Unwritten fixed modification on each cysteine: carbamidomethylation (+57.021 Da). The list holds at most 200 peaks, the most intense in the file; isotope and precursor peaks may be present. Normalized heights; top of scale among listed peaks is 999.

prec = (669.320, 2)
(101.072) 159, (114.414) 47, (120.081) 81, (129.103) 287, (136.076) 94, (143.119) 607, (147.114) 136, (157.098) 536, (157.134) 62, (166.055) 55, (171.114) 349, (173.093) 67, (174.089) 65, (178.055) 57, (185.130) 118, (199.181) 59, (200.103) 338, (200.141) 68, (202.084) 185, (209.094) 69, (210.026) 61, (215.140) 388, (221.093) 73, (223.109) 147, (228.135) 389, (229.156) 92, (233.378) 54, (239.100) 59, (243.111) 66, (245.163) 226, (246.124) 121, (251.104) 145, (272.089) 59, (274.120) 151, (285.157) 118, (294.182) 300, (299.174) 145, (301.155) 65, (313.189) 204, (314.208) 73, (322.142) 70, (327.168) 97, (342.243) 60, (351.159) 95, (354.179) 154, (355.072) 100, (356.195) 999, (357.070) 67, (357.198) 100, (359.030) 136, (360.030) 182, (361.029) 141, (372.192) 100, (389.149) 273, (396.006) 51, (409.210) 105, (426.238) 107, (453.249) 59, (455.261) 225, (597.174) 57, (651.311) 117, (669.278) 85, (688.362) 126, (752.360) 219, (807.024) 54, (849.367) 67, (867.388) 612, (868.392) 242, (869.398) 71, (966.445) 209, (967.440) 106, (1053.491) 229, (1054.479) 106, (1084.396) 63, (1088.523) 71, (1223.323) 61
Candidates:
  GLNSVDTNQDFK, 99%
PTMs: none | Elemental formula: C56H88N16O22 | Monoisotopic mass: 1336.6259 Da | Share of listed intensity explained: 33% | Measured neutral mass: 1336.625 Da
Assignments: 101.072 = immonium Q, 120.081 = immonium F, 129.103 = y1-18, 143.119 = a2, 147.114 = y1, 171.114 = b2, 285.157 = b3, 294.182 = y2, 301.155 = internal NSV, 354.179 = b4-18, 372.192 = b4, 409.210 = y3, 453.249 = b5-18, 651.311 = y5, 752.360 = y6, 867.388 = y7, 868.392 = y7 isotope, 869.398 = y7 2nd isotope, 1053.491 = y9

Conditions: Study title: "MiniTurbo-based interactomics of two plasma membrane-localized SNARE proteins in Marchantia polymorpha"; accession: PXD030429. The biological material was derived from Marchantia polymorpha. Protease used: trypsin. Spectra were acquired by HCD fragmentation; the instrument was Q Exactive.